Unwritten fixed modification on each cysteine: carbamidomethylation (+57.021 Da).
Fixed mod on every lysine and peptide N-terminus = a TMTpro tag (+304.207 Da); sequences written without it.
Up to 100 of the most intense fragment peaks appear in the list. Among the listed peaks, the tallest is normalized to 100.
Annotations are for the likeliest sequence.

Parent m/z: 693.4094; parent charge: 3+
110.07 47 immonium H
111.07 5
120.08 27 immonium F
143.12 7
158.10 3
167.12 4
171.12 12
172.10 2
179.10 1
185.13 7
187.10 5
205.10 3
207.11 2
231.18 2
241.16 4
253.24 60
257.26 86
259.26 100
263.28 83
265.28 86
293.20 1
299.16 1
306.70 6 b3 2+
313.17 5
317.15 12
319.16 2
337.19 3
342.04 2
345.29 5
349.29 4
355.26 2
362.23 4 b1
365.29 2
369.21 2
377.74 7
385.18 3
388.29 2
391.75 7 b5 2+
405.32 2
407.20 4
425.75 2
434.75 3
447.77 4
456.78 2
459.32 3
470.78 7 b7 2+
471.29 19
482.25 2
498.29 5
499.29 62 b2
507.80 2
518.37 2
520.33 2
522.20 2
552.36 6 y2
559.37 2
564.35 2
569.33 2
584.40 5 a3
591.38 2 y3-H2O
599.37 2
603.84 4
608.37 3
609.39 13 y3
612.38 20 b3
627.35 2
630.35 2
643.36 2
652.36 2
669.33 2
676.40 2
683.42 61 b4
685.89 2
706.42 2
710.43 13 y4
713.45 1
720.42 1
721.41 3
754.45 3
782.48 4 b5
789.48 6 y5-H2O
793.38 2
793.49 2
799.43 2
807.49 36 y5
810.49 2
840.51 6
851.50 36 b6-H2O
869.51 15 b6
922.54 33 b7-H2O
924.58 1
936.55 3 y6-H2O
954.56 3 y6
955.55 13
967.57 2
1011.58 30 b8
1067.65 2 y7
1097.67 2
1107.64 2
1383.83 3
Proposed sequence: GHIAVSAAIFPTGTK
Probability correct: 99%
Theoretical neutral mass: 2077.2181 Da
Mass error: -5.6 ppm
Cleavages seen: 13 of 14
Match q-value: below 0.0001
Taxon: Cricetulus griseus

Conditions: The sample is from Cricetulus griseus. Sample details: run type: fraction series; strain: CHO-K1 GS; material: cells; extract: tryptic peptides, high pH reversed-phase fraction; fraction: fraction 4. Digestion enzyme: trypsin. The instrument was timsTOF Pro.